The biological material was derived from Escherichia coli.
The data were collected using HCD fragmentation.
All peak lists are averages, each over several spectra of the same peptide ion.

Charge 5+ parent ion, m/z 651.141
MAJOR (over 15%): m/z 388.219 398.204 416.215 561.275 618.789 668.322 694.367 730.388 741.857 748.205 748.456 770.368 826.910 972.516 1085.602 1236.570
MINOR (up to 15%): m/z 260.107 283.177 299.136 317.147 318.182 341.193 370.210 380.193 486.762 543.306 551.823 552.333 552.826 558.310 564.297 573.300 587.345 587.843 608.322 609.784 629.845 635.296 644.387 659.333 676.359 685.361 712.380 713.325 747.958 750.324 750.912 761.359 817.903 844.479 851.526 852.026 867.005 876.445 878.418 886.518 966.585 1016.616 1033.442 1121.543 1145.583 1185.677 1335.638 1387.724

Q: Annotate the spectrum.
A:
internal PGK	283.177
b4-H2O	299.136
b4	317.147
internal IGF	318.182
y3	341.193
a5	388.219
b5-H2O	398.204
b5	416.215
internal PGKFQ	558.310
y10²⁺	561.275
b12-H2O²⁺	564.297
b12²⁺	573.300
y11-H2O²⁺	609.784
y11²⁺	618.789
b13²⁺	629.845
y5	635.296
y12²⁺	668.322
b14-H2O²⁺	685.361
b14²⁺	694.367
y13²⁺	741.857
y6	750.324
b15²⁺	750.912
y14-H2O²⁺	761.359
y14²⁺	770.368
y15-H2O²⁺	817.903
y15²⁺	826.910
y16²⁺	876.445
y7	878.418
y10	1121.543
y11	1236.570
y12	1335.638
b14	1387.724

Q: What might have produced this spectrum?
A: ATSGVPGKFQTAIELVIGFVN[Deamidated]GSVKDMYHGK, 99%